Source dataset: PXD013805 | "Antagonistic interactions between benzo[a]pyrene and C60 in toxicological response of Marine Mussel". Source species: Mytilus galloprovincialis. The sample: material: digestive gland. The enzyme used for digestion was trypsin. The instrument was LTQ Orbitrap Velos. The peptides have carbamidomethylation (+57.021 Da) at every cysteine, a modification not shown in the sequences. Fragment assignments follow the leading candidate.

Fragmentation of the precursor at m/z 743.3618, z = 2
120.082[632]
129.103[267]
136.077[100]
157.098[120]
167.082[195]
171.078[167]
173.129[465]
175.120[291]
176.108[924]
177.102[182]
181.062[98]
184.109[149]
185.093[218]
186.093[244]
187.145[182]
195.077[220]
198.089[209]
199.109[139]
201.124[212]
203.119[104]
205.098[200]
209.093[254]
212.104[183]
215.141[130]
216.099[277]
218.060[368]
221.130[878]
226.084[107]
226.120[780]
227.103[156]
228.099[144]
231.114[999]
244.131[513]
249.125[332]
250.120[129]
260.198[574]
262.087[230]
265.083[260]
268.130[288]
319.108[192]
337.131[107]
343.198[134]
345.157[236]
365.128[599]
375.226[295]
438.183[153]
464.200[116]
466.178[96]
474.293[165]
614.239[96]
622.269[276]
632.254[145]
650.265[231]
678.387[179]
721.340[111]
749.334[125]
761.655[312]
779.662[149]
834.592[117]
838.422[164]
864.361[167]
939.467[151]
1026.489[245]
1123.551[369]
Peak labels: {"260.198": "y2", "375.226": "y3", "474.293": "y4", "678.387": "y6", "838.422": "y7", "939.467": "y8", "1026.489": "y9", "1123.551": "y10", "249.125": "b2", "231.114": "b2-H2O", "345.157": "b3-H2O", "221.130": "a2", "319.108": "internal TCG", "343.198": "internal VDK", "365.128": "internal CGF", "464.200": "internal CGFV", "466.178": "internal TCGF", "650.265": "internal PSTCGF", "120.082": "immonium F"}
Ranking:
1. FTNPSTCGFVDKL (99%)
Mods: only the fixed ones | Elemental formula: C66H100N16O21S | Explained intensity: 39% | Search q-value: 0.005 | Protein match: DUF19 domain-containing protein (MGAL_10B086064, A0A8B6DBC4) | Neutral mass: 1484.709 Da